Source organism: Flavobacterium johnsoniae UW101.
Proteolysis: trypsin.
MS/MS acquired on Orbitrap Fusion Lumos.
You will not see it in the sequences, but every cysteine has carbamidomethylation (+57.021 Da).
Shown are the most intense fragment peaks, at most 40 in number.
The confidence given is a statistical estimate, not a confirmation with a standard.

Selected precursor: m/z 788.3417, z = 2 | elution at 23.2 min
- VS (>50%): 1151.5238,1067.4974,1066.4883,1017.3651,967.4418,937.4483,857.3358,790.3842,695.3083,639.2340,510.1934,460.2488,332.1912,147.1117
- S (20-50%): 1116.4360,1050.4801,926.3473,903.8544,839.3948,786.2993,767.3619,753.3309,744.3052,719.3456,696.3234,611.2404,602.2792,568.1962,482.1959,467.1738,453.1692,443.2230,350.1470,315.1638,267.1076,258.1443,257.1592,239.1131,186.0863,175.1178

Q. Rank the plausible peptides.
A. AN[Deamidated]GEHEFACVQGQK [confident, 98%]

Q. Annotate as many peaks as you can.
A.
* 147.1117 = y1
* 186.0863 = int QG
* 239.1131 = int EH-CO
* 257.1592 = y2-H2O
* 258.1443 = y2-NH3
* 267.1076 = int EH
* 315.1638 = y3-NH3
* 332.1912 = y3
* 443.2230 = y4-NH3
* 453.1692 = int GEHE
* 460.2488 = y4
* 482.1959 = a5
* 510.1934 = b5
* 602.2792 = y10^2+
* 611.2404 = a6
* 639.2340 = b6
* 695.3083 = y12^2+
* 719.3456 = y6
* 744.3052 = y13-NH3^2+
* 786.2993 = b7
* 790.3842 = y7
* 857.3358 = b8
* 937.4483 = y8
* 1017.3651 = b9
* 1066.4883 = y9
* 1067.4974 = y9 isotope
* 1116.4360 = b10

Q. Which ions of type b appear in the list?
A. b5, b6, b7, b8, b9 and b10.

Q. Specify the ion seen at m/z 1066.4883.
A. m/z 1066.4883 represents y9, namely the last 9 residues (EFACVQGQK), charge 1+.

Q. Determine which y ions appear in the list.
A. y1, y3, y4, y6, y7, y8, y9, y10 and y12.